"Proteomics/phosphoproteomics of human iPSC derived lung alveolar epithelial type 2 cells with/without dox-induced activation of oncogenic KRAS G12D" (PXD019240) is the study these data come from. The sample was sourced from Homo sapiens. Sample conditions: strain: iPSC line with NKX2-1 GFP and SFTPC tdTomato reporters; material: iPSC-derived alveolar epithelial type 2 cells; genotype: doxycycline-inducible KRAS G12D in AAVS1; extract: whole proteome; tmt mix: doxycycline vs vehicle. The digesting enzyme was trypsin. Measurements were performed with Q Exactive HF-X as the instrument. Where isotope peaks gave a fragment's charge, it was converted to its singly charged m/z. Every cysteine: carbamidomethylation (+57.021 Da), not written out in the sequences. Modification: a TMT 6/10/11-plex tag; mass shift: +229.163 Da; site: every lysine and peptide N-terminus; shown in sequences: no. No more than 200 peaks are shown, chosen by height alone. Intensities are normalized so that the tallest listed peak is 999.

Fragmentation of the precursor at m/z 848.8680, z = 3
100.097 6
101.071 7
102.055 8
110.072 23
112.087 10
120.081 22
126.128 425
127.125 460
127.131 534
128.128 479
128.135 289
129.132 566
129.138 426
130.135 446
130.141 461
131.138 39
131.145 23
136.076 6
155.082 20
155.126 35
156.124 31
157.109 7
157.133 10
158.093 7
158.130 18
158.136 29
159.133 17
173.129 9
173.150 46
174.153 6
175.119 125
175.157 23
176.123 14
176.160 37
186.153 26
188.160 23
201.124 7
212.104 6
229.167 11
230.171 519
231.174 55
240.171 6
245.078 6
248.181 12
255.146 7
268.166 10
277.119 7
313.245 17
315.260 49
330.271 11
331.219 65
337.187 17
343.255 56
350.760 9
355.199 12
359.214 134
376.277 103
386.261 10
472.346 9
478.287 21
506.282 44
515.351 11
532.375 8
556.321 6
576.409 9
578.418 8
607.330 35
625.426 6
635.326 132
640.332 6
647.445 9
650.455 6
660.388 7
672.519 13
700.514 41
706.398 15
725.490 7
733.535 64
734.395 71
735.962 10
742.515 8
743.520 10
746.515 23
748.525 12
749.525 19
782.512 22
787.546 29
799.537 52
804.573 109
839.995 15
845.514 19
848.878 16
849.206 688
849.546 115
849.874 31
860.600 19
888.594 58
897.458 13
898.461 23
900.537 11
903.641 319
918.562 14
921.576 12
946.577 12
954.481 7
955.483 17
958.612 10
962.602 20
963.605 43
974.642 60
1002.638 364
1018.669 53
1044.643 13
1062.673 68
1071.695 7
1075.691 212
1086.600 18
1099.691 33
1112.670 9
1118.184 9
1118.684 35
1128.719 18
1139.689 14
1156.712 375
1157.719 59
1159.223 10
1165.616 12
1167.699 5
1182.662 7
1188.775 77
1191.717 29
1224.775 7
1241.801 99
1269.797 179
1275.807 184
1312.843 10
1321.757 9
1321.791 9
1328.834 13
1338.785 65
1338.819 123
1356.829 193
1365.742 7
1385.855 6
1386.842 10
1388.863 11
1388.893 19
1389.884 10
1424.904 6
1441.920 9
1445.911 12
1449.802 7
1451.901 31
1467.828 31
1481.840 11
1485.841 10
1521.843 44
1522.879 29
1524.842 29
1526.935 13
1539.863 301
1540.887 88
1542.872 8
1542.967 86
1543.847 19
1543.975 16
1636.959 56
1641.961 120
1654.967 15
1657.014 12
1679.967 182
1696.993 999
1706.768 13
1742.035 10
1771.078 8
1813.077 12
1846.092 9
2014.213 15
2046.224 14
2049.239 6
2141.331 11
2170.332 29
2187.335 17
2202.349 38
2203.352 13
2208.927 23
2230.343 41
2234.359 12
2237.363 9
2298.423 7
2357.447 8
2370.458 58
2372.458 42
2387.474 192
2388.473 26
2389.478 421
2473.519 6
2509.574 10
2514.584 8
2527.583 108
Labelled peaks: 376.277 y(1) +K | 733.535 y(2) +K | 804.573 y(3) +A | 903.641 y(4) +V | 1018.669 y(5) +D | 1075.691 y(6) +G | 1188.775 y(7) +I | 1275.807 y(8) +S | 1388.893 y(9) +I | 1445.911 y(10) +G | 1542.967 y(11) +P | 1657.014 y(12) +N | 2202.349 y(15) +KST | 343.255 b(1) +I | 700.514 b(2) +K | 350.760 b(2)++ | 787.546 b(3) +S | 888.594 b(4) +T | 1002.638 b(5) +N | 1099.691 b(6) +P | 1156.712 b(7) +G | 1269.797 b(8) +I | 1356.829 b(9) +S | 1526.935 b(11) +IG | 1641.961 b(12) +D | 1139.689 b(7)-NH3 | 1338.819 b(9)-H2O | 1451.901 b(10)-H2O | 315.260 a(1) | 672.519 a(2) | 860.600 a(4) | 974.642 a(5) | 1071.695 a(6) | 1128.719 a(7) | 1241.801 a(8) | 1328.834 a(9) | 268.166 internal-PGI | 355.199 internal-PGIS | 660.388 internal-KSTN | 230.171 intact tag | 126.128 tag reporter | 127.125 tag reporter | 127.131 tag reporter | 128.128 tag reporter | 128.135 tag reporter | 129.132 tag reporter | 129.138 tag reporter | 130.135 tag reporter | 130.141 tag reporter | 131.138 tag reporter | 131.145 tag reporter | 231.174 intact tag isotope | 1157.719 b(7) isotope | 1389.884 y(9) isotope | 1543.975 y(11) isotope | 2203.352 y(15) isotope
Sequence: IKSTNPGISIGDVAKK
Confidence: confident
Theoretical neutral mass: 2543.5822 Da; Precursor error: -0.0 ppm; Intensity explained: 58%; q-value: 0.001; Species: Homo sapiens